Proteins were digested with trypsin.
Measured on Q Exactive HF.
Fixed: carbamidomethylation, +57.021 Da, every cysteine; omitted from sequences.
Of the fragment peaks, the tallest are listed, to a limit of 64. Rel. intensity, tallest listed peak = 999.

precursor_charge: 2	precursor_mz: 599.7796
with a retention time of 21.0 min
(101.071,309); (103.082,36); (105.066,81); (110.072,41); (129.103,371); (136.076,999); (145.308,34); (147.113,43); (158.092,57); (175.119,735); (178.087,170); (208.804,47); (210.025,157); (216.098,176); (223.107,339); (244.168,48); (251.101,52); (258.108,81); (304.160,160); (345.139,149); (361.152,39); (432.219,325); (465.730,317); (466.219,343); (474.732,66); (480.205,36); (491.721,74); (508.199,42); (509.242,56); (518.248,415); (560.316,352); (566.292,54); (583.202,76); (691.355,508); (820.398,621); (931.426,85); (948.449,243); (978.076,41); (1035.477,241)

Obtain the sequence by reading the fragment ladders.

Precursor m/z 599.7796, charge 2+, neutral mass 1197.545 Da.

y series read C-terminus first; origin at water plus a proton (19.018):
y1 175.119: +156.101 = R
y2 304.160: +129.041 = E
y3 432.219: +128.059 = Q
y4 560.316: +128.097 = K
y5 691.355: +131.039 = M
y6 820.398: +129.043 = E
y7 948.449: +128.051 = Q
y8 1035.477: +87.028 = S
The gap from the last y ion to the whole peptide (MH+) is 163.07, which corresponds to Y

b series, N-terminal end first, starting from the mass of a proton (1.007):
b2 251.101: +250.094 = tentatively S + Y, order unknown
b4 508.199: +257.098 = tentatively A + W, or C(+57.02) + P, or E + Q, order unknown

Match: YSQEMKQER, calculated mass 1197.545 Da.

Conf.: 99%
Assigned peaks:
- imm Y, 136.076
- y(1), 175.119
- y(6), 820.398
- y(5), 691.355
- y(8)++, 518.248
- y(4), 560.316
- y(7)-NH3++, 466.219
- a(2), 223.107
- y(3), 432.219
- y(7)-H2O++, 465.730
- imm Q, 101.071
- y(7), 948.449
- y(8), 1035.477
- internal SQ, 216.098
- y(2), 304.160
- internal SQE, 345.139
- y(7)-NH3, 931.426
- internal QE, 258.108
- y(7)++, 474.732
- y(1)-NH3, 158.092
- y(8)-H2O++, 509.242
- b(2), 251.101
- b(4), 508.199
- b(3)-H2O, 361.152
- a(4), 480.205